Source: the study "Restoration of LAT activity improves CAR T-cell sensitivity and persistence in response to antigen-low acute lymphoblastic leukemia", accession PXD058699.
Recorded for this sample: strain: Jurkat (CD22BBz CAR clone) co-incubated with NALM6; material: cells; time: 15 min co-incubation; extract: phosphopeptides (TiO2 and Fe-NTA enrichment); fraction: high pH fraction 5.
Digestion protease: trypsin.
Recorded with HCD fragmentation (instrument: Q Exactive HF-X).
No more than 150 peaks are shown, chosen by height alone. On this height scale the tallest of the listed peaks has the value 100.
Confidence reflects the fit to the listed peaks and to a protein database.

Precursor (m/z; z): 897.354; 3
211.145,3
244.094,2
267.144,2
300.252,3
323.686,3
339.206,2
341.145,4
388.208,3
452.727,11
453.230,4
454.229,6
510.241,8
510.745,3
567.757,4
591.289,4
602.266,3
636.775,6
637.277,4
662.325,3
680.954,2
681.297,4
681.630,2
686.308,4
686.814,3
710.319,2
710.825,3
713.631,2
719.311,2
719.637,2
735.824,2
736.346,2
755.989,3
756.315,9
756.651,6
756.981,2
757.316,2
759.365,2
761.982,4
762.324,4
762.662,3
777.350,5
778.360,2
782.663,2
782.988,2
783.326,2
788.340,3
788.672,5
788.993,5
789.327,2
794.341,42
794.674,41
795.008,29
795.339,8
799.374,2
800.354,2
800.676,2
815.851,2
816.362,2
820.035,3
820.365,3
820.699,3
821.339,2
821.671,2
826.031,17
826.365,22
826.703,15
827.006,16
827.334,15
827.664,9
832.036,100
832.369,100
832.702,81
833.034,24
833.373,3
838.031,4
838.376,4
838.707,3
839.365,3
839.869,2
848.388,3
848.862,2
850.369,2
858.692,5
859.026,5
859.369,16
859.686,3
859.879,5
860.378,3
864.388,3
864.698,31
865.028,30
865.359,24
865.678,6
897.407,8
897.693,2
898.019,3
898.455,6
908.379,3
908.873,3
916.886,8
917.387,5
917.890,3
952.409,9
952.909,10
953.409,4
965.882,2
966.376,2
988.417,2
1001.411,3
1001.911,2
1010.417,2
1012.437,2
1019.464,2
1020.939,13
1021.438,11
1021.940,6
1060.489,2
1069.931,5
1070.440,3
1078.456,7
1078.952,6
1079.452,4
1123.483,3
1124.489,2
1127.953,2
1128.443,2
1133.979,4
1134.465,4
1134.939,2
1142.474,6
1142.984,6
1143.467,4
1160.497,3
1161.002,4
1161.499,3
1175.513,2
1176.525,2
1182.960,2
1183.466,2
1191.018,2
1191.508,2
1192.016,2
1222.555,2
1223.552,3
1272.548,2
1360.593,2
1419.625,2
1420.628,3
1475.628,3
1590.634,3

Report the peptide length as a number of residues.
It has 22 residues.

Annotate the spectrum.
267.144 y4++; 323.686 y5++; 388.208 y6++; 452.727 y7++; 1019.464 y8+; 510.241 y8++; 567.757 y9++; 211.145 b2+; 339.206 b3+; 454.229 b4+; 591.289 b5+; 662.325 b6+; 777.350 b7+; 864.388 b8+; 1123.483 b10+; 1222.555 b11+; 602.266 y10-H3PO4++; 908.379 y15-H3PO4++; 965.882 y16-H3PO4++; 1001.411 y17-H3PO4++; 1069.931 y18-H3PO4++; 864.698 precursor-H3PO4+++; 341.145 internal PQD; 453.230 y7++ isotope; 510.745 y8++ isotope; 778.360 b7+ isotope; 865.028 precursor-H3PO4+++ isotope; 865.359 precursor-H3PO4+++ 2nd isotope; 908.873 y15-H3PO4++ isotope; 966.376 y16-H3PO4++ isotope; 1001.911 y17-H3PO4++ isotope; 1070.440 y18-H3PO4++ isotope; 1124.489 b10+ isotope; 1223.552 b11+ isotope

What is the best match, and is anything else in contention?
1. LPQDHADSC[Carbamidomethyl]VVS[Phospho]S[Phospho]DDEELSRDR, very high, 99%